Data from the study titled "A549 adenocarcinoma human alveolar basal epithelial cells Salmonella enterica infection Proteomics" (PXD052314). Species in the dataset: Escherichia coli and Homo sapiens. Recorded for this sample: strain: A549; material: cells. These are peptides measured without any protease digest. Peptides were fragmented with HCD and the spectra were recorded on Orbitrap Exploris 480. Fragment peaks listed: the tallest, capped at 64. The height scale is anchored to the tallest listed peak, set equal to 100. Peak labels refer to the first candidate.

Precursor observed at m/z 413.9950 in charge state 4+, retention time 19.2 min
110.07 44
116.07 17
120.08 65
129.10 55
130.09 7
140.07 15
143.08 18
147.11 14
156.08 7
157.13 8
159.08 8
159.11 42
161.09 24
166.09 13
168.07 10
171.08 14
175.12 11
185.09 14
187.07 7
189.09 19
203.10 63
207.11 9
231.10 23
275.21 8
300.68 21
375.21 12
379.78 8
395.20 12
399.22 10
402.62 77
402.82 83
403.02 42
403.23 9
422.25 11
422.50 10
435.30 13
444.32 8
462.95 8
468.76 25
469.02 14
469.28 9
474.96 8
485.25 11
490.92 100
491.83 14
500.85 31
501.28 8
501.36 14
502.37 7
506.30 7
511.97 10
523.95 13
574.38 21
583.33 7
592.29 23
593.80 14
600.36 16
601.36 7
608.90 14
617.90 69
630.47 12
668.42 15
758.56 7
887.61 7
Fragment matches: 147.11 [y(1)] | 275.21 [y(2)] | 502.37 [y(4)] | 630.47 [y(5)] | 758.56 [y(6)] | 379.78 [y(6) 2+] | 887.61 [y(7)] | 500.85 [y(8) 2+] | 574.38 [y(9) 2+] | 617.90 [y(10) 2+] | 668.42 [y(11) 2+] | 474.96 [y(12) 3+] | 231.10 [b(2)] | 129.10 [y(1)-H2O] | 130.09 [y(1)-NH3] | 435.30 [y(7)-H2O 2+] | 608.90 [y(10)-H2O 2+] | 203.10 [a(2)] | 120.08 [imm F]
Leading candidate: TESTSFLEKKVKKK [very high, 99%]
Chemical formula: C74H129N19O23
Precursor error: +0.0 ppm
Explained intensity: 34%
Backbone bonds with an ion: 11 of 13
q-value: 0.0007
Species: Homo sapiens
Measured neutral mass: 1651.951 Da
Order taken from the database: T1-E2, V11-K12